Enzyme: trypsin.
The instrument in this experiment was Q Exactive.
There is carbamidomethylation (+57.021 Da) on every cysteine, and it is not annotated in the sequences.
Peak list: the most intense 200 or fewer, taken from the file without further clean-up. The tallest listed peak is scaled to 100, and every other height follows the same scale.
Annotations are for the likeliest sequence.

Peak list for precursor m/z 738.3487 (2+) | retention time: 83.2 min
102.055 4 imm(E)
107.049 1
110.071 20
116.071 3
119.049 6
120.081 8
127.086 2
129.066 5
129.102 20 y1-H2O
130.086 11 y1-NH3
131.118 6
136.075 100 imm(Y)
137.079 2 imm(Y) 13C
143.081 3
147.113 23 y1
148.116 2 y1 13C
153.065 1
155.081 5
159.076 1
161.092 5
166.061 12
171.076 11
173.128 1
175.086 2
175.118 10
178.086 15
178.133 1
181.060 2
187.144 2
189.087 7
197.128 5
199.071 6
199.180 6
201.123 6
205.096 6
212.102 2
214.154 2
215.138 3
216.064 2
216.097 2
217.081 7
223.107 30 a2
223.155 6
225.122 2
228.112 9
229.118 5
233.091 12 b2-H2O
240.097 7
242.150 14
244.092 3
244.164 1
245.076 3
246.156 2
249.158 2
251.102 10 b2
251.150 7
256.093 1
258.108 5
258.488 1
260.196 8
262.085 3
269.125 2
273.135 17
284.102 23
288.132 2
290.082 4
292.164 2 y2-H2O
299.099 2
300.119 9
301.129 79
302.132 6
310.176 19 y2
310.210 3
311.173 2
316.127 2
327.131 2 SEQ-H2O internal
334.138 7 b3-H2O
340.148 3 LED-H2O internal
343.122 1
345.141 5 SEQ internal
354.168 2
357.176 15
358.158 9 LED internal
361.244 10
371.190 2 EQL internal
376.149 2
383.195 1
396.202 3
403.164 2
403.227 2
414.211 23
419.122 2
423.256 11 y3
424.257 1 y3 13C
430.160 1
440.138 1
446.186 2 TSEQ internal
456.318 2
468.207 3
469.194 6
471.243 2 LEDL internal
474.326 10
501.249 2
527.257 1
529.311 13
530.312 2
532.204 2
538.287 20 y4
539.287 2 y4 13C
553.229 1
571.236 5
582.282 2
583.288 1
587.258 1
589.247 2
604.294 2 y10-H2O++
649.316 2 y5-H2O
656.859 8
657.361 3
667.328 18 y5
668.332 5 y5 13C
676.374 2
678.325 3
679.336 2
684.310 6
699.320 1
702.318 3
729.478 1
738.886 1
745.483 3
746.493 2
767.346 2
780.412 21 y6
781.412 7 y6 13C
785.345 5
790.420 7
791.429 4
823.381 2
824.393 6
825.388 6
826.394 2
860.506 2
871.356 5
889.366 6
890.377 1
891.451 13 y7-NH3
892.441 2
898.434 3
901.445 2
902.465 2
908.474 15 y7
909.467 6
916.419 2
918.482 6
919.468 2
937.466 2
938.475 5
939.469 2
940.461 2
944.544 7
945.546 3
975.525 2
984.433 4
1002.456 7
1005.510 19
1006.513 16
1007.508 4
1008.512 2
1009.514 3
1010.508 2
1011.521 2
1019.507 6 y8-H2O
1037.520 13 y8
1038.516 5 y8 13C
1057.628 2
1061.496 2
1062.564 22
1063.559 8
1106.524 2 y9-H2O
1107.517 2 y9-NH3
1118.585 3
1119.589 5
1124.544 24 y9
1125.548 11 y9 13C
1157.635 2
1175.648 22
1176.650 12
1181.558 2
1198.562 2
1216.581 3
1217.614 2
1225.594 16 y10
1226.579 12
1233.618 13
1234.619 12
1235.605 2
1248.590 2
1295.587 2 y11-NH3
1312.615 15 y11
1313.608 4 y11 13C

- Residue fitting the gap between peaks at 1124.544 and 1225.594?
  gap=101.050; residue=threonine (T); residue mass=101.048

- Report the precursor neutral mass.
  Subtract 1.00728 from the m/z and multiply the result by 2: 1474.683 Da.

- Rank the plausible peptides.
  #1 YSTSEQLEDLYK [0.99]
Apparently also in the isolation window: LQDISQNFPSVAR (2+, m/z 737.89): y1 (175.118); b2 (242.150); y2 (246.156); b3 (357.176); y5 (529.311); y6 (676.374); y7 (790.420); y8 (918.482); y9 (1005.510); y11 (1233.618)